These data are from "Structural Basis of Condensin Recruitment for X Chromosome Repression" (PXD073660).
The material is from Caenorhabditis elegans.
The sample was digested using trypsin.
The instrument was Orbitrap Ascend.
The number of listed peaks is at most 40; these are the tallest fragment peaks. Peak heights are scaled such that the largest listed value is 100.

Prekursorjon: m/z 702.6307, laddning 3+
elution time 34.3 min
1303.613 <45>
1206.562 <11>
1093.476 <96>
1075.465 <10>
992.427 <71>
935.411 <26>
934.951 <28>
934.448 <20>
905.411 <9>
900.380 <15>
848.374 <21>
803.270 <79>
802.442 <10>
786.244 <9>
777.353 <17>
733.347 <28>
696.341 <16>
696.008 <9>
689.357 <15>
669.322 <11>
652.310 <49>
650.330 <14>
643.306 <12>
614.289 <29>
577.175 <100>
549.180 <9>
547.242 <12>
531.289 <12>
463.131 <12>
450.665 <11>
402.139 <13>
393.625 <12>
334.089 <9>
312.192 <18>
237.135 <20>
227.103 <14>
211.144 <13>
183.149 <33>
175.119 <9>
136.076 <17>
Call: (+26)-C(cam)M(ox)ENPEPITGSDSDENLR
Match confidence: 90%
Modifications: an acetaldehyde adduct on the N-terminus, carbamidomethylation on C1 and oxidation on M2
Monoisotopic mass: 2104.8677 Da
Error: +1.2 ppm
Explained intensity: 72%
Backbone bonds with an ion: 12 of 17
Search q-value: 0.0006
Protein match: Condensin complex subunit dpy-26 (dpy-26, G5EGE9)
Protein positions: 900-917
Protein's organism: Caenorhabditis elegans
Neutral mass: 2104.870 Da
Order not shown by the fragments: C1-M2, P5-E6, S13-D14, E15-L17
Peak labels: {"y(1)": 175.119, "internal PI-CO": 183.149, "internal PI": 211.144, "internal PE": 227.103, "internal PIT": 312.192, "b(2)": 334.089, "b(3)": 463.131, "y(4)": 531.289, "y(10)++": 547.242, "a(4)": 549.180, "b(4)": 577.175, "y(12)-H2O++": 643.306, "y(12)++": 652.310, "y(6)": 733.347, "b(6)-NH3": 786.244, "b(6)": 803.270, "y(7)": 848.374, "y(8)": 935.411, "y(9)": 992.427, "y(10)-H2O": 1075.465, "y(10)": 1093.476, "y(11)": 1206.562, "y(12)": 1303.613}